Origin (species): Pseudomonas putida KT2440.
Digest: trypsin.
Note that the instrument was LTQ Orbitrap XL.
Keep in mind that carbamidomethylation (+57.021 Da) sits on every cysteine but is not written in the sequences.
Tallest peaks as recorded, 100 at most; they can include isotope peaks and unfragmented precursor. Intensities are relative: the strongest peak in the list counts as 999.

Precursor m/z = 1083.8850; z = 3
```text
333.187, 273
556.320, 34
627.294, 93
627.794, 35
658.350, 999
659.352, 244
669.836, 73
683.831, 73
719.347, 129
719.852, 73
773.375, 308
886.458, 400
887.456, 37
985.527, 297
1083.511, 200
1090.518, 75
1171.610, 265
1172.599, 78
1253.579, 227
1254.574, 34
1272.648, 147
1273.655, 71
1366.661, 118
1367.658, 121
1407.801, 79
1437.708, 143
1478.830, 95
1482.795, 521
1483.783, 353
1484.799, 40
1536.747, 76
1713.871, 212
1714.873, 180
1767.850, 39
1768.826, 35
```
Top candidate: YPEHGILGEEAGIAVGSSPLTWVLDPIDGTR [very likely]
Mods: none
Elemental formula: C146H225N37O47
Calculated mass: 3248.6354 Da
Intensity explained: 83%
Bonds covered: 12 of 30
From protein: Histidinol-phosphatase (PP_3157, Q88I44)
Taxon: Pseudomonas putida
Neutral mass: 3248.633 Da
Fragment matches: 333.187 y3 +GTR, 658.350 y6 +PID, 773.375 y7 +D, 886.458 y8 +L, 985.527 y9 +V, 1171.610 y10 +W, 1272.648 y11 +T, 1482.795 y13 +PL, 1713.871 y16 +GSS, 1253.579 b12, 627.294 b12²⁺, 1366.661 b13 +I, 683.831 b13²⁺, 1437.708 b14 +A, 719.347 b14²⁺, 1536.747 b15 +V, 1767.850 b18 +GSS, 627.794 b12²⁺ M+1, 659.352 y6 M+1, 719.852 b14²⁺ M+1, 887.456 y8 M+1, 1254.574 b12 M+1, 1273.655 y11 M+1, 1367.658 b13 M+1, 1714.873 y16 M+1